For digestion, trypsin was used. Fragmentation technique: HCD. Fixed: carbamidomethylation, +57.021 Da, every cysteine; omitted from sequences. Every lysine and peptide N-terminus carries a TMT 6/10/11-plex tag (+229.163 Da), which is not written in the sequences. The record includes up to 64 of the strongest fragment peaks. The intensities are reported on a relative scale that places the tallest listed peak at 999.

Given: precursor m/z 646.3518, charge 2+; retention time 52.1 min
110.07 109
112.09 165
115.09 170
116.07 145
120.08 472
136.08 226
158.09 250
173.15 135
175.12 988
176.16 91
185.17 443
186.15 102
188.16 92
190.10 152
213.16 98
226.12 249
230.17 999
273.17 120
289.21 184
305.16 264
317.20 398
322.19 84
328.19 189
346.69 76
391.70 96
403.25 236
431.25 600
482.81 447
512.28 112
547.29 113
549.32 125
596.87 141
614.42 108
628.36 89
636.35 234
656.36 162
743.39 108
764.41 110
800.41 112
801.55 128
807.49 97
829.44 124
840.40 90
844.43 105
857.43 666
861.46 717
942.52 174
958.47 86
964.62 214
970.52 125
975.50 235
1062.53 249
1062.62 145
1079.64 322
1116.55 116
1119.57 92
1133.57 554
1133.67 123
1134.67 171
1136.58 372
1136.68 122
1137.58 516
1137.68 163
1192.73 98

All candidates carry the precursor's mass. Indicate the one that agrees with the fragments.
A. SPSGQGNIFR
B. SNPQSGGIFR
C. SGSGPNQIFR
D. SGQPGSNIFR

Result: B, SNPQSGGIFR. The b and y ions that match come to 8 for A, 14 for B, 6 for C and 10 for D.

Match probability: 99%
Fragment matches: 230.17 [tag ion], 175.12 [y1], 861.46 [y8], 857.43 [b7], 431.25 [b2], 120.08 [immonium F], 317.20 [b1], 305.16 [y2-NH3], 158.09 [y1-NH3], 226.12 [PQ internal], 403.25 [a2], 975.50 [y9], 636.35 [y6], 289.21 [a1], 942.52 [a8], 112.09 [immonium R-NH3], 656.36 [b4], 970.52 [b8], 549.32 [y5], 829.44 [a7], 800.41 [b6], 764.41 [y7], 743.39 [b5], 844.43 [y8-NH3], 840.40 [b7-NH3], 628.36 [a4], 958.47 [y9-NH3], 322.19 [y2]